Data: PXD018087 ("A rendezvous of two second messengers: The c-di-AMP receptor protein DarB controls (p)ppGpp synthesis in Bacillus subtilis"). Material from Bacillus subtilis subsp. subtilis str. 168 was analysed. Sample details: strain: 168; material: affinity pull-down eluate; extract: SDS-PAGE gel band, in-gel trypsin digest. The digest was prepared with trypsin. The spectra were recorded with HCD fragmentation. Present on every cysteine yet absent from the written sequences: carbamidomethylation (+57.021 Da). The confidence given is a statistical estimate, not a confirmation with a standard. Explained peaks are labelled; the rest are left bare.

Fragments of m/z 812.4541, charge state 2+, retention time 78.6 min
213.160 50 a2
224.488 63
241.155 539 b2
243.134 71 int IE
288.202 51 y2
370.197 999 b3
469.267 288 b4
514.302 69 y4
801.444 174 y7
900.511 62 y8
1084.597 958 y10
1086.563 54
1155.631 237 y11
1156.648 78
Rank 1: (+27.99)-VIEVAPSVSLSPELR, highly likely
Modified residues: formylation on the N-terminus | Molecular formula: C72H122N18O24 | Calculated monoisotopic mass: 1622.8879 Da | Error: +3.5 ppm | Explained intensity: 95% | From protein: Pyruvate carboxylase (pyc, Q9KWU4) | Protein positions: 243-257 | Order not fixed by the main ion series: V1-I2, P6-S7, S9-S11, P12-E13, L14-R15